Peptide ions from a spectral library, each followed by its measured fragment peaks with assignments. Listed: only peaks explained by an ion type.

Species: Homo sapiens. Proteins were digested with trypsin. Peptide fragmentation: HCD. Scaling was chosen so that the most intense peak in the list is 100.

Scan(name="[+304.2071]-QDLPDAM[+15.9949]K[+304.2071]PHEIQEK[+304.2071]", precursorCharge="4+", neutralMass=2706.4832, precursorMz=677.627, data=[(110.071,29,"imm(H)"),(207.124,28,"internal-PH-CO"),(213.087,19,"internal-PD"),(235.119,41,"internal-PH"),(284.124,13,"internal-PDA"),(305.215,45,"intact tag"),(364.162,18,"internal-PHE"),(433.274,17,"b1"),(451.321,82,"y1"),(530.363,9,"internal-K[+304.2071]P"),(544.305,11,"y6^2+"),(548.300,100,"b2"),(562.351,9,"y2-H2O"),(580.363,40,"y2"),(592.831,12,"y7^2+"),(633.391,9,"a3"),(661.380,70,"b3"),(691.397,19,"y3-NH3"),(708.422,38,"y3"),(762.423,14,"b8^2+"),(762.925,17,"b8^2+ M+1"),(821.506,40,"y4"),(873.462,36,"b5"),(944.499,18,"b6"),(950.547,20,"y5"),(1027.538,7,"b7-CH4SO"),(1028.543,8,"b7-CH4SO M+1"),(1087.603,8,"y6"),(1184.656,20,"y7")])
Chance of being right: 0.99

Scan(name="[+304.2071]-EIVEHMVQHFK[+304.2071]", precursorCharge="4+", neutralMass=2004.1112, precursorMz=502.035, data=[(110.071,100,"imm(H)"),(120.080,21,"imm(F)"),(249.097,6,"internal-EH-H2O"),(267.108,5,"internal-EH"),(269.106,5,"internal-HM"),(305.214,8,"intact tag"),(368.172,3,"internal-HMV"),(368.227,6,"y3^2+"),(380.137,3,"internal-EHM-H2O"),(398.148,5,"internal-EHM"),(410.895,3,"y7^3+"),(434.257,33,"b1"),(447.754,2,"b5-H2O^2+"),(451.320,30,"y1"),(456.759,29,"b5^2+"),(481.789,2,"y5^2+"),(496.231,3,"internal-HMVQ"),(497.218,2,"internal-VEHM"),(519.347,4,"a2"),(522.278,9,"b6^2+"),(547.342,27,"b2"),(571.812,7,"b7^2+"),(598.387,23,"y2"),(615.840,4,"y7^2+"),(618.411,3,"a3"),(635.841,4,"b8^2+"),(636.342,5,"b8^2+ M+1"),(646.409,15,"b3"),(735.443,7,"y3"),(775.450,27,"b4"),(846.481,3,"y4-NH3"),(912.509,4,"b5"),(962.571,2,"y5")])
Chance of being right: 0.99

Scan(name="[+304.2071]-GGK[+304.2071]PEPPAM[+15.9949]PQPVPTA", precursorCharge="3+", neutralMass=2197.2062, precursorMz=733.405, data=[(169.134,30,"internal-PV-CO"),(171.113,25,"internal-PT-CO"),(181.097,8,"internal-PT-H2O"),(191.103,22,"y2"),(197.128,6,"internal-PV"),(198.123,11,"internal-PQ-CO"),(199.108,38,"internal-PT"),(226.119,56,"internal-PQ"),(266.150,10,"internal-PPA"),(270.145,5,"y3-H2O"),(288.156,78,"y3"),(305.215,18,"intact tag"),(413.185,15,"internal-PPAM[+15.9949]"),(419.260,5,"b2"),(422.241,7,"internal-PQPV"),(426.284,29,"b3^2+"),(539.332,100,"b5^2+"),(587.859,28,"b6^2+"),(638.295,8,"internal-PPAM[+15.9949]PQ"),(671.903,82,"b8^2+"),(745.420,64,"b9^2+"),(851.560,17,"b3"),(857.978,8,"b11^2+"),(1077.657,29,"b5"),(1342.792,5,"b8")])
Chance of being right: 0.90

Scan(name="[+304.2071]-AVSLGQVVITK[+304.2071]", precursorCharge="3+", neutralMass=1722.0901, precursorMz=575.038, data=[(171.113,4,"internal-LG"),(171.149,5,"internal-VV-CO"),(173.128,2,"internal-SL-CO"),(183.113,4,"internal-SL-H2O"),(185.165,13,"internal-VI-CO"),(186.087,28,"internal-GQ"),(187.144,3,"internal-IT-CO"),(199.144,5,"internal-VV"),(201.123,4,"internal-SL"),(213.160,4,"internal-VI"),(215.139,3,"internal-IT"),(285.156,2,"internal-GQV"),(299.171,8,"internal-LGQ"),(305.215,10,"intact tag"),(324.225,4,"y3-H2O^2+"),(376.253,14,"b1"),(451.321,49,"y1"),(475.321,29,"b2"),(534.356,4,"a3"),(544.342,36,"b3-H2O"),(552.368,100,"y2"),(562.353,80,"b3"),(647.441,10,"y3-H2O"),(657.427,14,"b4-H2O"),(665.452,62,"y3"),(675.437,52,"b4"),(732.458,41,"b5"),(764.520,30,"y4"),(832.522,13,"a6"),(860.516,94,"b6"),(863.585,4,"y5"),(931.586,2,"a7"),(959.584,16,"b7"),(1058.650,5,"b8")])
Chance of being right: 0.99

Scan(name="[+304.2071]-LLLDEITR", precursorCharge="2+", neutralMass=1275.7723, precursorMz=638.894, data=[(112.087,6,"imm(R-NH3)"),(158.092,12,"y1-NH3"),(175.119,56,"y1"),(215.139,5,"internal-IT"),(227.176,3,"internal-LL"),(229.118,4,"internal-LD"),(245.077,6,"internal-DE"),(259.140,23,"y2-NH3"),(276.166,11,"y2"),(305.215,8,"intact tag"),(342.202,4,"internal-LLD"),(358.161,8,"internal-LDE"),(372.224,4,"y3-NH3"),(389.250,25,"y3"),(390.305,7,"a1"),(418.300,25,"b1"),(471.245,9,"internal-LLDE"),(500.282,8,"y4-H2O"),(518.292,100,"y4"),(531.384,23,"b2"),(616.292,4,"y5-NH3"),(633.318,8,"y5"),(644.468,11,"b3"),(746.401,9,"y6"),(759.494,44,"b4"),(842.465,3,"y7-NH3"),(859.485,17,"y7"),(888.536,40,"b5"),(1001.621,5,"b6")])
Chance of being right: 0.99